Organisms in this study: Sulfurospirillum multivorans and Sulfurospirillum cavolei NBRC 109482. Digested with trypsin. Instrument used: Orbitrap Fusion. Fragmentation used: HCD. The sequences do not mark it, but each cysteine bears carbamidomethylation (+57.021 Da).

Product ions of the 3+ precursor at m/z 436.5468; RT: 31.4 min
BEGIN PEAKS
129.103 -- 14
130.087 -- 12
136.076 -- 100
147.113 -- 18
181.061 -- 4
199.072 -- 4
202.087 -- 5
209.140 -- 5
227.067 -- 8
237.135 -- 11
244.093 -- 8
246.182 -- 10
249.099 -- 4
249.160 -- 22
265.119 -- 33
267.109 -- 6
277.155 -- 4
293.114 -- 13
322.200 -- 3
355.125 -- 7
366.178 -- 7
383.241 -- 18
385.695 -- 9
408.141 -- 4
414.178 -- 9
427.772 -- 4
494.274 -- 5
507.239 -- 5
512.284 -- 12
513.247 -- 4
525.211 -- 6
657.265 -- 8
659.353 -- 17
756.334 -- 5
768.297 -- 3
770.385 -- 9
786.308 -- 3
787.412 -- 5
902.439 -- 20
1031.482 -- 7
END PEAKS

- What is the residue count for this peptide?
  The peptide has 10 residues.

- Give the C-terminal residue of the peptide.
  Residue: lysine (K).

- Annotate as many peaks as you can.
  129.103 -> y1-H2O | 130.087 -> y1-NH3 | 136.076 -> immonium Y | 147.113 -> y1 | 209.140 -> internal-HV-CO | 237.135 -> internal-HV | 244.093 -> internal-DQ | 246.182 -> y2 | 249.099 -> internal-EH-H2O | 249.160 -> a2 | 265.119 -> internal-YE-CO | 267.109 -> internal-EH | 277.155 -> b2 | 293.114 -> internal-YE | 366.178 -> internal-EHV | 383.241 -> y3 | 385.695 -> y6-NH3++ | 408.141 -> internal-YED | 414.178 -> internal-FEH | 494.274 -> y4-H2O | 507.239 -> y8-H2O++ | 512.284 -> y4 | 513.247 -> internal-FEHV | 659.353 -> y5 | 770.385 -> y6-NH3 | 787.412 -> y6 | 902.439 -> y7 | 1031.482 -> y8

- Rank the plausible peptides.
  1. IYEDQFEHVK (99%)

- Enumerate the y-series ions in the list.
  y1, y2, y3, y4, y5, y6, y7 and y8.

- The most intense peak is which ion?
  m/z 136.076 = immonium Y; the immonium ion of tyrosine.

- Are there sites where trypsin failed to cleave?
  Zero.

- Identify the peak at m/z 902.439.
  m/z 902.439 = y7; the last 7 residues (DQFEHVK), charge 1+.